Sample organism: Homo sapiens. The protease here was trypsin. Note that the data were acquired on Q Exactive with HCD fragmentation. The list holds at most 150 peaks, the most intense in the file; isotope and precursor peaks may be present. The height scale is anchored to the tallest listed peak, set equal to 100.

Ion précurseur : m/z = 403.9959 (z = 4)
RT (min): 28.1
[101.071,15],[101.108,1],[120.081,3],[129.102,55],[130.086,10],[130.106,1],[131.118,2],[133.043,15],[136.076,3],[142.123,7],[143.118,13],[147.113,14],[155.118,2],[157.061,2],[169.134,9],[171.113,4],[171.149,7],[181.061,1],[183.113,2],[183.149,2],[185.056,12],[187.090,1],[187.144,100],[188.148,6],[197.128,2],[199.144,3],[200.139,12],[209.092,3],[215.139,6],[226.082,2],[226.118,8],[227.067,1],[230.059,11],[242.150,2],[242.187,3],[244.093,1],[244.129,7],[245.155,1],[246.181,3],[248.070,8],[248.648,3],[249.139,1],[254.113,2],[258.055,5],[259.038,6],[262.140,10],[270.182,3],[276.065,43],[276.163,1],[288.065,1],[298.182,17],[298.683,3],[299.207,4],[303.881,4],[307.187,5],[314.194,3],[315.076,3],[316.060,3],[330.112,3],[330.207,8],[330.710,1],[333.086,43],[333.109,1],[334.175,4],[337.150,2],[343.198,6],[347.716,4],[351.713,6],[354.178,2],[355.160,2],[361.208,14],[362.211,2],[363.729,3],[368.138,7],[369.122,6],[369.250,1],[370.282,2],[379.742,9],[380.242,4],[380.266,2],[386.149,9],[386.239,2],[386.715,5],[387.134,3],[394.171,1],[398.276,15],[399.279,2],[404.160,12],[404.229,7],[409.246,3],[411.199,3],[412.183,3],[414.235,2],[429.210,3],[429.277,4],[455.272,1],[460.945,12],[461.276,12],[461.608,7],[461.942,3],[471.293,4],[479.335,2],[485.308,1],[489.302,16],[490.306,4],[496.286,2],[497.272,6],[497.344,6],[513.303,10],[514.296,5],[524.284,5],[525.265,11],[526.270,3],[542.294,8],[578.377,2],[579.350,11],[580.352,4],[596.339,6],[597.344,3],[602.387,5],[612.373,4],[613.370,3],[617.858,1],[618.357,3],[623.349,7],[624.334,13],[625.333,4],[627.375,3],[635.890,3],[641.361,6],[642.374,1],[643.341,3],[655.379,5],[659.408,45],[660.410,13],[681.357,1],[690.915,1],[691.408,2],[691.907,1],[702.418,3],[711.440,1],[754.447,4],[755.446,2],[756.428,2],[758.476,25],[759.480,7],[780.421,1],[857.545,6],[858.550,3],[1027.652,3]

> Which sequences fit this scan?
TIQDKGIVVGIKVDK
Confidence: firm, 99%

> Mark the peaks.
Imm-Q (101.071) | Imm-K (101.108) | y1-H2O (129.102) | y1-NH3 (130.086) | y1-H2O 13C (130.106) | y1 (147.113) | a2 (187.144) | a2 13C (188.148) | b2-H2O (197.128) | b2 (215.139) | y2-H2O (244.129) | y4++ (245.155) | y2 (262.140) | internal-GIV (270.182) | internal-KGI (299.207) | y6++ (330.207) | y6++ 13C (330.710) | b3 (343.198) | y3 (361.208) | y3 13C (362.211) | internal-GIVV (369.250) | y7++ (379.742) | y7++ 13C (380.242) | internal-KGIV (398.276) | internal-KGIV 13C (399.279) | internal-DKGI (414.235) | internal-QDKG (429.210) | y8++ (429.277) | y4-H2O (471.293) | y4 (489.302) | y4 13C (490.306) | y11++ (578.377) | y5 (602.387) | y12-NH3++ (627.375) | y12++ (635.890) | b6 (643.341) | y6 (659.408) | y6 13C (660.410) | y13-H2O++ (690.915) | y13-NH3++ (691.408) | y13-NH3++ 13C (691.907) | b7 (756.428) | y7 (758.476) | y7 13C (759.480) | y8 (857.545) | y8 13C (858.550) | y10 (1027.652)

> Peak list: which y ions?
y1, y2, y3, y4, y5, y6, y7, y8, y10, y11 and y12.

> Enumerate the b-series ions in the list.
b2, b3, b6 and b7.

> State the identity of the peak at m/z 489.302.
The peak at m/z 489.302 comes from y4, that is, the last 4 residues (KVDK), charge 1+.

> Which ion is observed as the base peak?
The identity of the m/z 187.144 peak is a2: the first 2 residues (TI), charge 1+, minus CO.